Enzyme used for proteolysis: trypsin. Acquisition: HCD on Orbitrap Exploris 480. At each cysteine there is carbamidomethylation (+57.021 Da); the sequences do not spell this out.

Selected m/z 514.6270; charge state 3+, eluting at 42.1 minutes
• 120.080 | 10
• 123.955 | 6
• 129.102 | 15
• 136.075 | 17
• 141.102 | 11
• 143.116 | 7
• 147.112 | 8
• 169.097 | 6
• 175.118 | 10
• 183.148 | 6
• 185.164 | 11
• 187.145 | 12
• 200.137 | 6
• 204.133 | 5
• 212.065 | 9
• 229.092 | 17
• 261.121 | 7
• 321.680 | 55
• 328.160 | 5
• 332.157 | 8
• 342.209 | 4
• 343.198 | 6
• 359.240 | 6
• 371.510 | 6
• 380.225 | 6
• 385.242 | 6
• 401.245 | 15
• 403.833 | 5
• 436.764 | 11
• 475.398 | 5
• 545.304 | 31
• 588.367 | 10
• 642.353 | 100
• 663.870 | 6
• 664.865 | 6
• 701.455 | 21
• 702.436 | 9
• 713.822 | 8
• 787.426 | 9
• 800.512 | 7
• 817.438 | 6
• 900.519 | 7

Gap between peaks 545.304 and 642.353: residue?
The gap is 97.049, which matches proline (P), residue mass 97.053.

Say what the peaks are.
- 175.12: y1+ +R
- 359.24: y3+ +LA
- 545.30: y5+ +GE
- 642.35: y6+ +P
- 321.68: y6++
- 169.10: b2+ +AP
- 332.16: b3+ +Y
- 787.43: b7+
- 900.52: b8+ +L
- 342.21: y3-NH3+
- 141.10: a2+
- 261.12: int(PY)
- 343.20: int(KDV)
- 136.08: Imm-Y

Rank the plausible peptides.
APYIKDVLPGELAR (high, 99%)

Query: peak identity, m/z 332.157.
You are looking at b3+ at m/z 332.157, which corresponds to the first 3 residues (APY), charge 1+.

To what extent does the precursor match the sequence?
The m/z calculates to 514.6277, so the error is -1.4 ppm.